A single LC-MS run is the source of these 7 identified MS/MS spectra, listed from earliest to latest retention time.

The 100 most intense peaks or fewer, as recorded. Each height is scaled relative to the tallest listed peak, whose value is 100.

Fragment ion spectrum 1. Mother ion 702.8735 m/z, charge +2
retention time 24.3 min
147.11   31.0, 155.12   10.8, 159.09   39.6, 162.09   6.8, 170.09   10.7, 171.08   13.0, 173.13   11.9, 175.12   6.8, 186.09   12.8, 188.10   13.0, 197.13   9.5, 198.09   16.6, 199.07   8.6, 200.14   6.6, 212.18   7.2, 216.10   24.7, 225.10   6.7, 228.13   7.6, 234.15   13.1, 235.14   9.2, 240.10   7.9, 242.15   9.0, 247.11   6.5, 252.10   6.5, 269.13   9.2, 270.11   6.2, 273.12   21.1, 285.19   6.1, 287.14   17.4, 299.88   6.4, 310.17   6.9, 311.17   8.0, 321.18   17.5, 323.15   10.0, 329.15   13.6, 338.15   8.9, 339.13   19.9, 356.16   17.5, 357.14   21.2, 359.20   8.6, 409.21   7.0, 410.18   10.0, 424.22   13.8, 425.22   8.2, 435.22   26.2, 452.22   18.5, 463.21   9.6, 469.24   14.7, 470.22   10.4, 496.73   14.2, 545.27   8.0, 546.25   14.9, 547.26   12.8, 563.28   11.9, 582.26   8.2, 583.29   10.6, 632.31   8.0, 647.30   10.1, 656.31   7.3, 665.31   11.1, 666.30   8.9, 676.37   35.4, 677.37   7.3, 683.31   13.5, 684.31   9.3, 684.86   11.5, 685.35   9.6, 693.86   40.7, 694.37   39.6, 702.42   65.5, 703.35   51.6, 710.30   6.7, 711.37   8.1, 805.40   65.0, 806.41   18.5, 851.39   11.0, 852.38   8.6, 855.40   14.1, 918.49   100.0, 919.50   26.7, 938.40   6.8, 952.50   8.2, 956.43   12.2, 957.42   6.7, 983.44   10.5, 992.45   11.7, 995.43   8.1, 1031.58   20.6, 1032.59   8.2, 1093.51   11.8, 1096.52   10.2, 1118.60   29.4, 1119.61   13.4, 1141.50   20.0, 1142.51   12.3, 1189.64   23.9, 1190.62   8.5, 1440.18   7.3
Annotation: 147.11 [y1 +K]; 234.15 [y2 +S]; 321.18 [y3 +S]; 435.22 [y4 +N]; 563.28 [y5 +Q]; 676.37 [y6 +L]; 805.40 [y7 +E]; 918.49 [y8 +I]; 1031.58 [y9 +I]; 1118.60 [y10 +S]; 1189.64 [y11 +A]; 216.10 [b2 +QS]; 287.14 [b3 +A]; 545.27 [y5-H2O]; 546.25 [y5-NH3]; 198.09 [b2-H2O]; 199.07 [b2-NH3]; 269.13 [b3-H2O]; 270.11 [b3-NH3]; 356.16 [b4-H2O]; 357.14 [b4-NH3]; 469.24 [b5-H2O]; 470.22 [b5-NH3]; 711.37 [b7-H2O]; 952.50 [b9-H2O]; 188.10 [a2]; 693.86 [p-H2O++]; 242.15 [int. LQ]; 359.20 [int. SASI]; 677.37 [y6 13C]; 694.37 [p-H2O++ 13C]; 806.41 [y7 13C]; 919.50 [y8 13C]; 1119.61 [y10 13C]
Putative peptide: QSASIIELQNSSK 0.99
Modifications: none; Calculated monoisotopic mass: 1403.7256 Da; Explained intensity: 49%; Order not fixed by the main ion series: Q1-S2

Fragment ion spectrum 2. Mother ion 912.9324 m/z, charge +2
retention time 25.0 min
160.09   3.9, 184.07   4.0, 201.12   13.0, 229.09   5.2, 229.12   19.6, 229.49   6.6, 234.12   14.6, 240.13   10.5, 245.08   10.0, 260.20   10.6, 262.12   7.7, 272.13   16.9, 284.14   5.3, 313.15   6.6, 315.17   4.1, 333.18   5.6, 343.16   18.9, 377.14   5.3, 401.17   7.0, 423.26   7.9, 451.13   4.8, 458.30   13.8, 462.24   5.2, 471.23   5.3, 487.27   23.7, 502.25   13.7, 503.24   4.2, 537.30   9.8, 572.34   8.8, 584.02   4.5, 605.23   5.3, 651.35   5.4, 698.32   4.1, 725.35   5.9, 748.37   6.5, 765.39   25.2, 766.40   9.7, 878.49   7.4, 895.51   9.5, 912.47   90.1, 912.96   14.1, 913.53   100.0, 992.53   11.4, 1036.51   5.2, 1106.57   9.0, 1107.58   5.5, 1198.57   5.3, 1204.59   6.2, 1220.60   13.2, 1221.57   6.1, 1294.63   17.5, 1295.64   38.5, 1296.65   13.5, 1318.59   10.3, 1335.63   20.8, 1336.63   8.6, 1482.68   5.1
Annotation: 260.20 [y2 +LK]; 423.26 [y3 +Y]; 537.30 [y4 +N]; 651.35 [y5 +N]; 765.39 [y6 +N]; 878.49 [y7 +I]; 992.53 [y8 +N]; 1106.57 [y9 +N]; 1220.60 [y10 +N]; 1335.63 [y11 +D]; 1482.68 [y12 +F]; 229.12 [b2 +VE]; 343.16 [b3 +N]; 748.37 [y6-NH3]; 1318.59 [y11-NH3]; 201.12 [a2]; 315.17 [a3]; 766.40 [y6 13C]; 1107.58 [y9 13C]; 1336.63 [y11 13C]
Putative peptide: VENFDNNNINNNYLK 0.99
Modifications: none; Calculated monoisotopic mass: 1823.8438 Da; Explained intensity: 30%; Order not fixed by the main ion series: V1-E2, L14-K15

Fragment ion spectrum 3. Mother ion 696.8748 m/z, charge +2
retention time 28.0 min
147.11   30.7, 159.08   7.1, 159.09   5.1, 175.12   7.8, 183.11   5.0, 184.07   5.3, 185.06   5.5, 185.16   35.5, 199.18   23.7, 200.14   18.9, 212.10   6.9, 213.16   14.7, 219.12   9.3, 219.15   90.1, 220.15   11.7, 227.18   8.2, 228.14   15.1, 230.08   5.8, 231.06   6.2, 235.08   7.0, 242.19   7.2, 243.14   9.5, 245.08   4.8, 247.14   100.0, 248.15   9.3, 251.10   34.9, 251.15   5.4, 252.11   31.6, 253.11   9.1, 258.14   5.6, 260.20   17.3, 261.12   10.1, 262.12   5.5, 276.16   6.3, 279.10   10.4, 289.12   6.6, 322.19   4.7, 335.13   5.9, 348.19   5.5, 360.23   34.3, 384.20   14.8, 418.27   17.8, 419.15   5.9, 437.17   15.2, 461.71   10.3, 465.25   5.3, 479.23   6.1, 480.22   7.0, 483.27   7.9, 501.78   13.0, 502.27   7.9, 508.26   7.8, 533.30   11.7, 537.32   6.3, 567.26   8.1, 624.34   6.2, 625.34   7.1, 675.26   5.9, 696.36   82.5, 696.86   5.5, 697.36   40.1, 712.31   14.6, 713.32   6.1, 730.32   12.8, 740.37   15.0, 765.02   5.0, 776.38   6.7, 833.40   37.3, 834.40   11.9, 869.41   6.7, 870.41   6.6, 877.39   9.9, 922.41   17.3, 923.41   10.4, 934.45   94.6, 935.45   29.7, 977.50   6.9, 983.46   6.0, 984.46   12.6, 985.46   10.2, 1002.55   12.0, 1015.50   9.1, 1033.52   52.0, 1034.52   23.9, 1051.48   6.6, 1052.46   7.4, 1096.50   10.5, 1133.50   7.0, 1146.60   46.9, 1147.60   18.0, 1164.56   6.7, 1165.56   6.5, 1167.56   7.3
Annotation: 147.11 [y1 +K]; 260.20 [y2 +I]; 418.27 [y4 +GT]; 533.30 [y5 +D]; 776.38 [y7 +NE]; 833.40 [y8 +G]; 934.45 [y9 +T]; 1033.52 [y10 +V]; 1146.60 [y11 +I]; 247.14 [b2 +FV]; 360.23 [b3 +I]; 242.19 [y2-H2O]; 1015.50 [y10-H2O]; 508.26 [y10-H2O++]; 219.15 [a2]; 159.08 [int. TG]; 185.16 [int. VI-CO]; 213.16 [int. VI]; 245.08 [int. ED]; 258.14 [int. VTG]; 220.15 [a2 13C]; 248.15 [b2 13C]; 834.40 [y8 13C]; 935.45 [y9 13C]; 1034.52 [y10 13C]; 1147.60 [y11 13C]
Putative peptide: FVIVTGNEDGTIK 0.99
Modifications: none; Calculated monoisotopic mass: 1391.7296 Da; Explained intensity: 50%; Order not fixed by the main ion series: F1-V2, N7-E8, G10-T11

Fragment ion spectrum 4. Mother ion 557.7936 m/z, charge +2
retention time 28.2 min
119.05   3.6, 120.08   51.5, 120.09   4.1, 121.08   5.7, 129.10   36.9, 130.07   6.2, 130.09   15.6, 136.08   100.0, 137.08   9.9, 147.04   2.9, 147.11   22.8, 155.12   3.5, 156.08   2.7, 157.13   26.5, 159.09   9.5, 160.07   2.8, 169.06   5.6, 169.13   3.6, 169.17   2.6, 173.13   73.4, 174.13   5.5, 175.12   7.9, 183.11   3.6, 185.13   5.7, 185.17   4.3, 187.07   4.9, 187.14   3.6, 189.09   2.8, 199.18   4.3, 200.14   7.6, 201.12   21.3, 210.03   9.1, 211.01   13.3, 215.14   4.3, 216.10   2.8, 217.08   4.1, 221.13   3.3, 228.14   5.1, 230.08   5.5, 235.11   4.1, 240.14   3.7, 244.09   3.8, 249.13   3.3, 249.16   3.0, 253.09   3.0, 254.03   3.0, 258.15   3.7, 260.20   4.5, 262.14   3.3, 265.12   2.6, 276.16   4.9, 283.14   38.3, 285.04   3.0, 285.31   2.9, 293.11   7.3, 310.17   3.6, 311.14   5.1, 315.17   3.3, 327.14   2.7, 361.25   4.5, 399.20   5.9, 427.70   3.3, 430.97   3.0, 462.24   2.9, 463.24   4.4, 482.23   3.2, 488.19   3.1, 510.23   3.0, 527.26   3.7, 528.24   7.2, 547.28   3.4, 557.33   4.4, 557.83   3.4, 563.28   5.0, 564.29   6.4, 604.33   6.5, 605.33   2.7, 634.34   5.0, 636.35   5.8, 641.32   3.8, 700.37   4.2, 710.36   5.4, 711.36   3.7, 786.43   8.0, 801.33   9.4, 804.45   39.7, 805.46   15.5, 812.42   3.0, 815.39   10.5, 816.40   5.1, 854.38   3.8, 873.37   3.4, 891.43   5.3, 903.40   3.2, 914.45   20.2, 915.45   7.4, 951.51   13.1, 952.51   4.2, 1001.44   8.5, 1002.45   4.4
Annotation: 147.11 [y1 +K]; 260.20 [y2 +I]; 361.25 [y3 +T]; 604.33 [y5 +NE]; 804.45 [y7 +SI]; 951.51 [y8 +F]; 311.14 [b2 +YF]; 129.10 [y1-H2O]; 130.09 [y1-NH3]; 786.43 [y7-H2O]; 283.14 [a2]; 315.17 [int. SIN]; 462.24 [int. FSIN]; 120.08 [F immonium]; 136.08 [Y immonium]; 121.08 [F immonium 13C]; 137.08 [Y immonium 13C]
Putative peptide: YFSINETIK 0.99
Modifications: none; Calculated monoisotopic mass: 1113.5706 Da; Explained intensity: 42%; Order not fixed by the main ion series: S3-I4, N5-E6

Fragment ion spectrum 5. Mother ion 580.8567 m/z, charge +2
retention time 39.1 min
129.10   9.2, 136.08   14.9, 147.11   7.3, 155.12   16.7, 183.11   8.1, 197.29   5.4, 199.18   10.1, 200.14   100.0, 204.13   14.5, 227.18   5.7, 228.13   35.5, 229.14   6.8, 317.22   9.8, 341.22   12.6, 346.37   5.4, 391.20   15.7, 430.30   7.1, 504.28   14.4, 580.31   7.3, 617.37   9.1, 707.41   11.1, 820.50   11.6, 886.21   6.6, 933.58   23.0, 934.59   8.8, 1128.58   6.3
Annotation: 147.11 [y1 +K]; 204.13 [y2 +G]; 317.22 [y3 +I]; 430.30 [y4 +L]; 707.41 [y6 +NY]; 820.50 [y7 +L]; 933.58 [y8 +I]; 228.13 [b2 +NI]; 341.22 [b3 +I]; 129.10 [y1-H2O]; 200.14 [a2]; 199.18 [int. II-CO]; 227.18 [int. II]; 391.20 [int. LNY]; 504.28 [int. ILNY]; 136.08 [Y immonium]; 229.14 [b2 13C]
Putative peptide: NIILNYLIGK 0.99
Modifications: none; Calculated monoisotopic mass: 1159.6965 Da; Explained intensity: 81%; Order not fixed by the main ion series: N1-I2, N5-Y6

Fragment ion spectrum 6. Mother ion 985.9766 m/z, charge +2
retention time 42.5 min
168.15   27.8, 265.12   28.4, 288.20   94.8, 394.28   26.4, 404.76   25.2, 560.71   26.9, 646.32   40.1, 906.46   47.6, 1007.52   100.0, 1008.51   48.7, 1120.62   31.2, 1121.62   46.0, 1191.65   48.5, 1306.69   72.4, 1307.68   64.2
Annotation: 288.20 [y2 +LR]; 646.32 [y6]; 906.46 [y8 +FI]; 1007.52 [y9 +T]; 1120.62 [y10 +L]; 1191.65 [y11 +A]; 1306.69 [y12 +D]; 265.12 [b2 +YT]
Putative peptide: YTDDGLDALTFIADGDLR 0.90
Modifications: none; Calculated monoisotopic mass: 1969.9269 Da; Explained intensity: 64%; Order not fixed by the main ion series: Y1-T2, D3-L6, F11-I12, A13-D16, L17-R18

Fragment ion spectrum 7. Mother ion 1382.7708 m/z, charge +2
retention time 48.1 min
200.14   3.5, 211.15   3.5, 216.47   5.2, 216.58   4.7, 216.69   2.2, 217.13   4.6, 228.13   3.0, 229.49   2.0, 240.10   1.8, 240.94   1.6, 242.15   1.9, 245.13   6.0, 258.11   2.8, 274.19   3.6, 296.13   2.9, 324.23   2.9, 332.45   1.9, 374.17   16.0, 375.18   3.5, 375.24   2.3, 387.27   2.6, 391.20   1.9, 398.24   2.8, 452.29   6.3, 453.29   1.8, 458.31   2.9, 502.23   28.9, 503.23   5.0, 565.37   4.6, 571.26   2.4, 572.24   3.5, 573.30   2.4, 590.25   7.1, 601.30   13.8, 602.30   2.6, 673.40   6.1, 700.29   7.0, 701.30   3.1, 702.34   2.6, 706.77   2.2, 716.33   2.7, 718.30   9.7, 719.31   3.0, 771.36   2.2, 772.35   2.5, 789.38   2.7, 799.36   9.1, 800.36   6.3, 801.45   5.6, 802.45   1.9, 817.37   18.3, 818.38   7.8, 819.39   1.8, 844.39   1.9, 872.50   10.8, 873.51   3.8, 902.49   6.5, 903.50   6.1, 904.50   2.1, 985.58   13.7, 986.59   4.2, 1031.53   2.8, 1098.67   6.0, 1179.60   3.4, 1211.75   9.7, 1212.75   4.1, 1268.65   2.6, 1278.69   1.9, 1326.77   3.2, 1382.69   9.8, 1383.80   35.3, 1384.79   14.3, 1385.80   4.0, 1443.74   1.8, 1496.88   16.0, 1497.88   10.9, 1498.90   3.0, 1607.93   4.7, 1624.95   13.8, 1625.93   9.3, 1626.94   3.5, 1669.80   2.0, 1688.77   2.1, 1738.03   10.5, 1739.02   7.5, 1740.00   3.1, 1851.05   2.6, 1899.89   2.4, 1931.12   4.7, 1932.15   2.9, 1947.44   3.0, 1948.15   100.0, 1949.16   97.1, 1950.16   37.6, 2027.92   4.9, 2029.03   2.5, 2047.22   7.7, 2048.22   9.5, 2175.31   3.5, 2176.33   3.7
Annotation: 274.19 [y2 +VR]; 387.27 [y3 +I]; 458.31 [y4 +A]; 673.40 [y6 +SQ]; 801.45 [y7 +Q]; 872.50 [y8 +A]; 985.58 [y9 +L]; 1098.67 [y10 +I]; 1211.75 [y11 +L]; 1326.77 [y12 +D]; 1496.88 [y14 +IG]; 1624.95 [y15 +Q]; 1738.03 [y16 +L]; 1948.15 [y18 +PI]; 2047.22 [y19 +V]; 2175.31 [y20 +Q]; 590.25 [b5]; 718.30 [b6 +Q]; 817.37 [b7 +V]; 1268.65 [b11]; 1607.93 [y15-NH3]; 1931.12 [y18-NH3]; 296.13 [b3-H2O]; 572.24 [b5-H2O]; 700.29 [b6-H2O]; 799.36 [b7-H2O]; 789.38 [a7]; 200.14 [int. QV-CO]; 211.15 [int. PI]; 217.13 [int. PF-CO]; 228.13 [int. QV]; 240.10 [int. EQ-H2O]; 242.15 [int. LQ]; 245.13 [int. PF]; 258.11 [int. EQ]; 324.23 [int. PIL]; 374.17 [int. PFE]; 452.29 [int. PILQ]; 502.23 [int. PFEQ]; 565.37 [int. PILQI]; 601.30 [int. PFEQV]; 375.18 [int. PFE 13C]; 453.29 [int. PILQ 13C]; 503.23 [int. PFEQ 13C]; 602.30 [int. PFEQV 13C]; 701.30 [b6-H2O 13C]; 719.31 [b6 13C]; 800.36 [b7-H2O 13C]; 818.38 [b7 13C]; 819.39 [b7 13C2]; 873.51 [y8 13C]; 986.59 [y9 13C]; 1212.75 [y11 13C]; 1497.88 [y14 13C]; 1498.90 [y14 13C2]; 1739.02 [y16 13C]; 1949.16 [y18 13C]; 1950.16 [y18 13C2]; 2048.22 [y19 13C]; 2176.33 [y20 13C]
Putative peptide: DTPFEQVPILQIGDLILAQSQAIVR 0.99
Modifications: none; Calculated monoisotopic mass: 2763.5171 Da; Explained intensity: 78%; Order not fixed by the main ion series: D1-E5, P8-I9, I12-G13, S20-Q21, V24-R25

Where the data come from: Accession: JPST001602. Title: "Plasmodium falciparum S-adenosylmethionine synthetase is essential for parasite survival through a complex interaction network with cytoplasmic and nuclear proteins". Enzyme: trypsin. The data were collected using HCD fragmentation.